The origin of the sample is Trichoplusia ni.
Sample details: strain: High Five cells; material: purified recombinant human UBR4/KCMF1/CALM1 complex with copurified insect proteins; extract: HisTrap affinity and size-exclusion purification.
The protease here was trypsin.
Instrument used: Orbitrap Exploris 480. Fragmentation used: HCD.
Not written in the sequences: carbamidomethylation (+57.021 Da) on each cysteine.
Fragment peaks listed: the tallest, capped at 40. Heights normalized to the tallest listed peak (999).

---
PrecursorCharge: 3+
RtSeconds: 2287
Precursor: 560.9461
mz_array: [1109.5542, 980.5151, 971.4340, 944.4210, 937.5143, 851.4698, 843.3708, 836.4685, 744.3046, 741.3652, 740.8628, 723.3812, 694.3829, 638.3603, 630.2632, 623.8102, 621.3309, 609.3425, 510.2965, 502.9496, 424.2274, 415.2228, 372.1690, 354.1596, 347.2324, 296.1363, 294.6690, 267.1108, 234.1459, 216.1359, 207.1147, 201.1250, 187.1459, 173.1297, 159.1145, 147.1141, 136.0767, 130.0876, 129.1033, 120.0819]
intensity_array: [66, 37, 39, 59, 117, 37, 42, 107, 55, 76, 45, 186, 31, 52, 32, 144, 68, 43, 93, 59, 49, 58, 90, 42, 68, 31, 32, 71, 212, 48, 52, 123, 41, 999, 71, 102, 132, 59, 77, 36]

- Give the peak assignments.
  120.08 (imm(F)) | 129.10 (y1-H2O) | 130.09 (y1-NH3) | 136.08 (imm(Y)) | 147.11 (y1) | 173.13 (a2) | 201.13 (b2) | 216.14 (y2-H2O) | 234.15 (y2) | 267.11 (internal HE) | 347.23 (y3) | 354.16 (internal SFH-H2O) | 372.17 (internal SFH) | 510.30 (y4) | 621.33 (y5-NH3) | 623.81 (y10(2+)) | 638.36 (y5) | 740.86 (y12(2+)) | 741.37 (y12(2+) iso1) | 851.47 (y7) | 944.42 (b8) | 980.52 (y8) | 1109.55 (y9)

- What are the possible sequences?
  SLSFHEENVQYLSK (99%)